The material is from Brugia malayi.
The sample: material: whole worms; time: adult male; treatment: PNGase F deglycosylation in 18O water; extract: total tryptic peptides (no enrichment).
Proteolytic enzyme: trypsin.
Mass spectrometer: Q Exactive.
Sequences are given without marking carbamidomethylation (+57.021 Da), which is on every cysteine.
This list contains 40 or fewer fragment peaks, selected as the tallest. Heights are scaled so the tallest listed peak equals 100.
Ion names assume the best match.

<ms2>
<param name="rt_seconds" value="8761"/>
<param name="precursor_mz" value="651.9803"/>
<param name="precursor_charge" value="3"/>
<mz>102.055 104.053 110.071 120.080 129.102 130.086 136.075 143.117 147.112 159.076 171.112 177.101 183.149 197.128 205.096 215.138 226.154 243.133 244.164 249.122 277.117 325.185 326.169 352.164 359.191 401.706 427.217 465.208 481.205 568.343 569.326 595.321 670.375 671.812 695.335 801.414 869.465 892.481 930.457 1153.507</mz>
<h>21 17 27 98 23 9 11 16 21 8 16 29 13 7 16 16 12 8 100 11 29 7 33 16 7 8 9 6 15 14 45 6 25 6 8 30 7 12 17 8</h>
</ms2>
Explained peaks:
y1 147.11
y2 244.16
y3 359.19
y5 569.33
y6 670.38
y7 801.41
y8 930.46
b2 205.10
b3 352.16
b4 481.21
b6 695.34
b11 1153.51
y1-18 129.10
y1-17 130.09
y2-18 226.15
y13-18^2 671.81
a2 177.10
int. TG 159.08
int. IT-18 197.13
int. IT 215.14
int. EI 243.13
int. FE-28 249.12
int. FE 277.12
int. PID 326.17
int. TPID 427.22
immonium E 102.06
immonium M 104.05
immonium F 120.08
Likeliest peptide: GFFEITGSNAEMTPIDPK
Confidence: 0.99
Alternative assignments: none
Formula: C87H132N20O29S
Backbone bonds with an ion: 11 of 17
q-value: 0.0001
From protein: Bm2684 (bma-ttr-5.1, A0A0K0J707)
Protein's organism: Brugia malayi
Measured neutral mass: 1952.919 Da
Order not shown by the fragments: G1-F2, I5-T6, G7-A10, P14-I15